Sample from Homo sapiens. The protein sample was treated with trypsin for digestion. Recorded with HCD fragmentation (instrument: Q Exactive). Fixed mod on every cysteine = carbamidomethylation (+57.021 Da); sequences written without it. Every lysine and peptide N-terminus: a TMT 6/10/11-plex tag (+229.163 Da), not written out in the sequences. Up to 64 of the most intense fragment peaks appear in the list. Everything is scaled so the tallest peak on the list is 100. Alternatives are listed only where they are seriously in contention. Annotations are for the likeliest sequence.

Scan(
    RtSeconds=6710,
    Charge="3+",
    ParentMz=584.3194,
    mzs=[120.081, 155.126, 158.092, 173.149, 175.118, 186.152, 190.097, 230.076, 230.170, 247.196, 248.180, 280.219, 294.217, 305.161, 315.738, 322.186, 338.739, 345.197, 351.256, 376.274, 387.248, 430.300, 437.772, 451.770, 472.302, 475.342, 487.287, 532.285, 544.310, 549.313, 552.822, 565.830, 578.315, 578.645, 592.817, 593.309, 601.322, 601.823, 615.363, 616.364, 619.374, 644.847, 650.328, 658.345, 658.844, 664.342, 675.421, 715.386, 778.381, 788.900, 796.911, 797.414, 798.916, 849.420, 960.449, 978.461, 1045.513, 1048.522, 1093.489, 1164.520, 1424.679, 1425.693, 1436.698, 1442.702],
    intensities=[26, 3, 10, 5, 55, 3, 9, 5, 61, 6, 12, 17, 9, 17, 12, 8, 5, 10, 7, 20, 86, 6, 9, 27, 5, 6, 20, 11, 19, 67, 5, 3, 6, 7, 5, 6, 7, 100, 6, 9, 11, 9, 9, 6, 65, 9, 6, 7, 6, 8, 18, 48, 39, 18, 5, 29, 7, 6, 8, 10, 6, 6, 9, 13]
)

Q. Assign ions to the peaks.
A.
y1: 175.118
y2: 322.186
y4: 549.313
y5: 664.342
y6: 778.381
y7: 849.420
y8: 978.461
y9: 1093.489
y10: 1164.520
b1(2+): 294.217
b3(2+): 387.248
b4(2+): 451.770
b5(2+): 487.287
b6(2+): 544.310
b7(2+): 601.823
b8(2+): 658.844
b9(2+): 715.386
y1-NH3: 158.092
y2-NH3: 305.161
y4-NH3: 532.285
y8-H2O: 960.449
b7-H2O(2+): 592.817
b7-NH3(2+): 593.309
b8-NH3(2+): 650.328
p-H2O(3+): 578.315
p-NH3(3+): 578.645
int. ND: 230.076
Imm-F: 120.081
intact tag: 230.170

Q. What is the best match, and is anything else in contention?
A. KADEANDNLFR (confident)

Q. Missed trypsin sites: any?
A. The count is 1, after K1.

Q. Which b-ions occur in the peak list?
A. b1, b3, b4, b5, b6, b7, b8 and b9.